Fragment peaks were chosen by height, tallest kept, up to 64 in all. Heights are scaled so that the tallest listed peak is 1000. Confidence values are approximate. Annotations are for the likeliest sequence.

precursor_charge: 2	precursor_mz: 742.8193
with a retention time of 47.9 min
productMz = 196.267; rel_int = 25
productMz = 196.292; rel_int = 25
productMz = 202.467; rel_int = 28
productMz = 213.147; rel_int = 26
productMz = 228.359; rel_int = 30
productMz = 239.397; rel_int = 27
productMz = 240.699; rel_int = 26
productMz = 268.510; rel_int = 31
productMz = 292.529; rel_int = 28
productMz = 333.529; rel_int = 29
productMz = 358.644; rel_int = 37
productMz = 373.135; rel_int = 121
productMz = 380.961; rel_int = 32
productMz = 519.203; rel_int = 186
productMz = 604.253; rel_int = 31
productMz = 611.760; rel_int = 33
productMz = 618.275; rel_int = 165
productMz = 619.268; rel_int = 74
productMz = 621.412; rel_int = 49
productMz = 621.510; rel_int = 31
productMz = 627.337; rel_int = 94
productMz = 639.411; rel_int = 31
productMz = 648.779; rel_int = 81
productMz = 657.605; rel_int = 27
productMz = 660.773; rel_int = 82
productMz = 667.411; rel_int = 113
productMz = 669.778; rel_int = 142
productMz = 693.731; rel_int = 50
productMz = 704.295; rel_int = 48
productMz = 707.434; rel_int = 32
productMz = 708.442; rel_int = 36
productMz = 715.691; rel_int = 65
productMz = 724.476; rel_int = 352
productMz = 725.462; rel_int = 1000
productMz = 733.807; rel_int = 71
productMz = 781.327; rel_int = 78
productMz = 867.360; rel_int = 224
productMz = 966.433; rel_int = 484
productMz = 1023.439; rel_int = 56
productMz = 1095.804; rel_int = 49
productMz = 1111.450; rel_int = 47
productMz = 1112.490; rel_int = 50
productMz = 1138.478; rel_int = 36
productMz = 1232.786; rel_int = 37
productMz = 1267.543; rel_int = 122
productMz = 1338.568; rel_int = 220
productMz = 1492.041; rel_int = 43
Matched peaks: b9 at 966.433 | b8 at 867.360 | b13 at 1338.568 | y5 at 519.203 | y6 at 618.275 | b13^2+ at 669.778 | b12 at 1267.543 | int(GDEA) at 373.135 | b13-18^2+ at 660.773 | y12^2+ at 648.779 | y7 at 781.327 | parent-18^2+ at 733.807 | b10 at 1023.439 | b7 at 704.295 | b11 at 1138.478 | y11-17^2+ at 611.760
Leading candidate: GMGQKDSYVGDEAQ (high, 99%)
PTMs: none
Formula: C60H93N17O25S
Theoretical neutral mass: 1483.6249 Da
Precursor error: -0.6 ppm
Matched intensity: 46%
Measured neutral mass: 1483.624 Da
Residues whose order the peaks leave open: G1-M2, G3-S7

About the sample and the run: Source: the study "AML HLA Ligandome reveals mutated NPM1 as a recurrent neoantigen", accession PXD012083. Derived from Homo sapiens. Recorded for this sample: material: peripheral blood mononuclear cells; clinical group: acute myeloid leukemia; extract: HLA-bound peptides (immunoprecipitation). Digestion protocol: none (no protease). Which fragmentation method? CID.